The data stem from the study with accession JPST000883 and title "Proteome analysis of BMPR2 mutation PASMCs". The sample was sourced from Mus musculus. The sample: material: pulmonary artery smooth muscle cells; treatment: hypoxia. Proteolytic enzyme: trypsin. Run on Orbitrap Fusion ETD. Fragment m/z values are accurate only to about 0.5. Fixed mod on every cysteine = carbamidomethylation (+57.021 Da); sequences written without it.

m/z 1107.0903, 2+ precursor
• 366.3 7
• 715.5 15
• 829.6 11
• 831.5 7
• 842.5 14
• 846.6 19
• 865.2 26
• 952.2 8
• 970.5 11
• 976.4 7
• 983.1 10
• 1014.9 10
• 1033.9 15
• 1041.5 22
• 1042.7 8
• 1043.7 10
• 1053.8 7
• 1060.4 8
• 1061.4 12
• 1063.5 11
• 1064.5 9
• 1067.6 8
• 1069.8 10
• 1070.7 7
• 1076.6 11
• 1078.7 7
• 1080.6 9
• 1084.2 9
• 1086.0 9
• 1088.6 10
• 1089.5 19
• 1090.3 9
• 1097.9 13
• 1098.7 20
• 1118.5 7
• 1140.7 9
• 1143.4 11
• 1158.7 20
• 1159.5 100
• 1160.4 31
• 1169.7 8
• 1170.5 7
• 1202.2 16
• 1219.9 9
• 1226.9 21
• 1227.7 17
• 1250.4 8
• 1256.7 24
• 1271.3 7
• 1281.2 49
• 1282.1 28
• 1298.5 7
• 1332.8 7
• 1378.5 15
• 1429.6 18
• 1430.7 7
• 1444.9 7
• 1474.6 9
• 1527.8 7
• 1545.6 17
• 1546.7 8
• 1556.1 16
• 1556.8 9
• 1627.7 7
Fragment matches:
865.2	y15(2+)
1041.5	y9
1429.6	y12
715.5	y12(2+)
842.5	y7
1097.9	precursor-H2O(2+)
829.6	y14(2+)
970.5	y8
1169.7	y10
1430.7	y12 iso1
1170.5	y10 iso1
1527.8	y13-NH3
1298.5	y11
Possible peptides:
#1 QIQDAIDMEKAQQALVQKR, probability 0.99
Chemical formula: C93H161N29O31S
Calculated monoisotopic mass: 2212.1634 Da
Protein match: ATP synthase peripheral stalk subunit b, mitochondrial (Atp5pb, Q9CQQ7)
Position in protein: 145-163
Observed mass: 2212.166 Da
Stretches of unproven order: Q1-D4, I6-D7, Q13-R19